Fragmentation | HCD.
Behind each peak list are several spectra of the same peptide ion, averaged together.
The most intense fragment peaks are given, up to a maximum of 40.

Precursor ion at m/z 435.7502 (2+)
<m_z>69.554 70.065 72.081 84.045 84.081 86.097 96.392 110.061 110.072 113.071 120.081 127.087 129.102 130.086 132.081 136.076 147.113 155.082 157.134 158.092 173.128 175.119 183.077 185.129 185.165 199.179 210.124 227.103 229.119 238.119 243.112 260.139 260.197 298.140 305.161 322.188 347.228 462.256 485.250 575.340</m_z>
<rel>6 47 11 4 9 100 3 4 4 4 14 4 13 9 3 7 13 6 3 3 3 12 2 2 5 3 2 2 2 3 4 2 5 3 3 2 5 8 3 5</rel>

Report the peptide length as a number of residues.
Length: 8 residues.

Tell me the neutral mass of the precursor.
869.486 Da, obtained as 2 × (m/z − 1.00728).

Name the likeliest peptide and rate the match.
* E[Glu->pyro-Glu]ALLDSLK	0.99

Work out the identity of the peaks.
84.05 a1, 84.08 imm. K-NH3, 86.10 imm. L/I, 129.10 y1-H2O, 130.09 y1-NH3, 147.11 y1, 155.08 a2, 157.13 internal-AL-CO, 183.08 b2, 185.13 internal-AL, 229.12 internal-LD, 260.20 y2, 347.23 y3, 462.26 y4, 575.34 y5

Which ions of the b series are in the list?
b2.

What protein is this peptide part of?
Methylglyoxal reductase DkgA (dkgA, Q46857), residues 87 to 94.

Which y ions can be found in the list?
y1, y2, y3, y4 and y5.

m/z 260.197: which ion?
At m/z 260.197 the ion is y2, which denotes the last 2 residues (LK), charge 1+.